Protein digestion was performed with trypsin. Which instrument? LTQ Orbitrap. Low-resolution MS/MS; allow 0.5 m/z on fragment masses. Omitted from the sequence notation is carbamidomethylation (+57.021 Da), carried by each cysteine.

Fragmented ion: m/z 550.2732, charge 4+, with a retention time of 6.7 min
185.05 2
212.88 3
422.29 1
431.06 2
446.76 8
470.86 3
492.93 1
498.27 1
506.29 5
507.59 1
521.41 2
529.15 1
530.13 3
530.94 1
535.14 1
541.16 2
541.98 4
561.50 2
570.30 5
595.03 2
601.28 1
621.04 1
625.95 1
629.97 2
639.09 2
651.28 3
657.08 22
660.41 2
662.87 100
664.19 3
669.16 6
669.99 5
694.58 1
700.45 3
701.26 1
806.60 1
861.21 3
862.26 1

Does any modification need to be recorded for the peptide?
No, nothing to report.

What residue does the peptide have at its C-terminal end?
R, that is, arginine.

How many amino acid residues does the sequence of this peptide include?
It contains 22 residues.

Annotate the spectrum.
662.87: y20³⁺
657.08: y20-H2O³⁺ or y20-NH3³⁺
446.76: y14³⁺
506.29: y11²⁺
570.30: y12²⁺
700.45: y21³⁺
660.41: y14-H2O²⁺
185.05: a2

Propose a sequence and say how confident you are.
VIANHPTQPTQAGGGAEAGHER
Match probability: 99%

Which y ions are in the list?
y11, y12, y14, y20 and y21.

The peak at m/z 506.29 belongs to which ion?
m/z 506.29 is due to y11²⁺, that is, the last 11 residues (AGGGAEAGHER), charge 2+.

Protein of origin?
Helix-turn-helix transcriptional regulator (DEE74_09190, A0A2P4RCT6, Ralstonia pickettii), residues 73 to 94.

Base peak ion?
The ion at m/z 662.87 is y20³⁺, corresponding to the last 20 residues (ANHPTQPTQAGGGAEAGHER), charge 3+.